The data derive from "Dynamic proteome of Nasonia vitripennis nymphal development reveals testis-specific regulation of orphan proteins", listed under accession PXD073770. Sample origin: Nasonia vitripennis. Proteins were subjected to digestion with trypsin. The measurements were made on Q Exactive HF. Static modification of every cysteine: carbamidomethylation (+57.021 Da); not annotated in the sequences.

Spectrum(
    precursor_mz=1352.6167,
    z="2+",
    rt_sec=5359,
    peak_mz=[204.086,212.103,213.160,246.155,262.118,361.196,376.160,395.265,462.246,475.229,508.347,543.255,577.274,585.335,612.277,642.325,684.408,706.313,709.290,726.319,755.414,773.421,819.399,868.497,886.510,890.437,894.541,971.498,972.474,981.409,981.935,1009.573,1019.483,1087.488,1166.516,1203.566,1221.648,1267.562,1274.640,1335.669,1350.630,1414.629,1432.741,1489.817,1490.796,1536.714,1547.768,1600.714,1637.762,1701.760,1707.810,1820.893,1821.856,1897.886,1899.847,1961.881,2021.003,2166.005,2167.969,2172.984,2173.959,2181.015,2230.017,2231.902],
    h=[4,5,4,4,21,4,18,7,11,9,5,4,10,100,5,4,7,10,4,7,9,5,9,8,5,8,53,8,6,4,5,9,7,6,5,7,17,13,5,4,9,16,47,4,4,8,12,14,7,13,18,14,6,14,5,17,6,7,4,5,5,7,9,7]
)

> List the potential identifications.
NFNVGPNPYTWFTM(+15.99)EALEDTWR 0.99

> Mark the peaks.
y2 +WR = 361.196 | y3 +T = 462.246 | y4 +D = 577.274 | y5 +E = 706.313 | y6 +L = 819.399 | y7 +A = 890.437 | y8 +E = 1019.483 | y9 +M(+15.99) = 1166.516 | y10 +T = 1267.562 | y11 +F = 1414.629 | y12 +W = 1600.714 | y13 +T = 1701.760 | y15 +PY = 1961.881 | y17 +PN = 2172.984 | y18 +G = 2230.017 | b2 +NF = 262.118 | b3 +N = 376.160 | b4 +V = 475.229 | y10-CH4SO = 1203.566 | y11-CH4SO = 1350.630 | y12-CH4SO = 1536.714 | y13-CH4SO = 1637.762 | y15-CH4SO = 1897.886 | y18-CH4SO = 2166.005 | b6-NH3 = 612.277 | b7-NH3 = 726.319 | b10-NH3 = 1087.488

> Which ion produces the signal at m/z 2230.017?
m/z 2230.017 is due to y18, that is, the last 18 residues (GPNPYTWFTMEALEDTWR), charge 1+.